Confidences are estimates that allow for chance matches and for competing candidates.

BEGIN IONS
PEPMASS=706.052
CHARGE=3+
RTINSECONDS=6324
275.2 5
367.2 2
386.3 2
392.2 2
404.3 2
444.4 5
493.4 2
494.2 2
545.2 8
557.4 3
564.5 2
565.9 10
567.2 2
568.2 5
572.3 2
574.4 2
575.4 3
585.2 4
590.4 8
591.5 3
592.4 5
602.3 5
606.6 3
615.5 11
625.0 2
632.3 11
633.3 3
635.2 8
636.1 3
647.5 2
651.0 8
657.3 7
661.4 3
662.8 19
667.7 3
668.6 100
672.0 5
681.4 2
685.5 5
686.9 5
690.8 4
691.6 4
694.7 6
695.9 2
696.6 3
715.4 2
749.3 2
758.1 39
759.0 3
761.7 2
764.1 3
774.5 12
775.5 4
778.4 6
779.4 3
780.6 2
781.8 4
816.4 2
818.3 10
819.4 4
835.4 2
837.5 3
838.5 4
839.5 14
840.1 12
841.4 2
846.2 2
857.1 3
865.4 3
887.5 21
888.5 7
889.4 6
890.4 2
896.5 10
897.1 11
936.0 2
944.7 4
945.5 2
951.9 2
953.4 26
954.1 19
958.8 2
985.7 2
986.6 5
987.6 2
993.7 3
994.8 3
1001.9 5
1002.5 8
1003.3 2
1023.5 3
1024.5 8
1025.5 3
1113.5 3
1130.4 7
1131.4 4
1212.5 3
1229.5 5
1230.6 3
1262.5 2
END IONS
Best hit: LPNNYLTANEVIALWEKK
Estimated confidence: 0.99
Formula: C98H154N24O28; Explained intensity: 47%; Backbone bonds with an ion: 12 of 17; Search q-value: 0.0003; Stretches of unproven order: A8-E10, V11-I12, A13-L14
Peak assignments: 275.2 = y2, 386.3 = y3-18, 404.3 = y3, 565.9 = b10(2+), 590.4 = y4, 591.5 = y4 13C, 602.3 = b5, 615.5 = y10(2+) or b11(2+), 651.0 = y11(2+), 668.6 = y17(3+), 715.4 = b6, 758.1 = y13(2+), 774.5 = y6, 775.5 = y6 13C, 839.5 = y14(2+), 887.5 = y7 or b8, 896.5 = y15(2+), 953.4 = y16(2+), 986.6 = y8, 987.6 = y8 13C, 1002.5 = y17(2+)

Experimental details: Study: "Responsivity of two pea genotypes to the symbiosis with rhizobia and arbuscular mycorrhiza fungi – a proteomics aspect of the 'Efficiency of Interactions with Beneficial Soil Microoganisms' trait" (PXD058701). The sample was sourced from Lathyrus oleraceus. Sample conditions: strain: k-3358 (low responsive); material: root; treatment: non-inoculated control; time: 4 weeks growth; medium: non-sterile soil. The digest was prepared with trypsin. Spectra were acquired by CID fragmentation; the instrument was LTQ Orbitrap. Fragment tolerance: 0.5 m/z.